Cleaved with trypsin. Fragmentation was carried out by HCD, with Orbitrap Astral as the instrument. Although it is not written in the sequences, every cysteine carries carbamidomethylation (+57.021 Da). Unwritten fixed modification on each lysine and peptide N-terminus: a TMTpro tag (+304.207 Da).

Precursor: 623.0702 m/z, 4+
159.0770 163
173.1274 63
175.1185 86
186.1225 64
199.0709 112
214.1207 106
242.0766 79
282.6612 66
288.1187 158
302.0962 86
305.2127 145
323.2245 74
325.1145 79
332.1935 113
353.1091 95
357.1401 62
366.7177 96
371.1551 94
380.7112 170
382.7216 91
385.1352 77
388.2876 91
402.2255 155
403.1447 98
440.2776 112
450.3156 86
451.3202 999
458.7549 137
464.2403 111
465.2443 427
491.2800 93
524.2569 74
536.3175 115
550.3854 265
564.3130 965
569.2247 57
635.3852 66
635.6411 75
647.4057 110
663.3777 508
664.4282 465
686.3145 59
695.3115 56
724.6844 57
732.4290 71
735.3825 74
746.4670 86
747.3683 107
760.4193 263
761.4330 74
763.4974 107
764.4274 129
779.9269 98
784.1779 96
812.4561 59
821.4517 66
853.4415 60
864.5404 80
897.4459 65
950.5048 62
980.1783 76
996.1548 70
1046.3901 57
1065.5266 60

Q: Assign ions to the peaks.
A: 451.3202 = y1; 564.3130 = b2; 663.3777 = b3; 664.4282 = y3; 465.2443 = b1; 550.3854 = y2; 159.0770 = int(TG); 288.1187 = int(TGE); 305.2127 = intact tag; 764.4274 = b4; 536.3175 = a2; 647.4057 = y3-NH3; 763.4974 = y4; 403.1447 = int(TGED); 302.0962 = int(GED); 746.4670 = y4-NH3; 864.5404 = y5; 821.4517 = b5; 635.3852 = a3; 950.5048 = b6; 1065.5266 = b7

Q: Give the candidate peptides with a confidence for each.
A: CVVTGEDGSESEATVNVK
Posterior probability: 99%

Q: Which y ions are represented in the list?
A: y1, y2, y3, y4 and y5.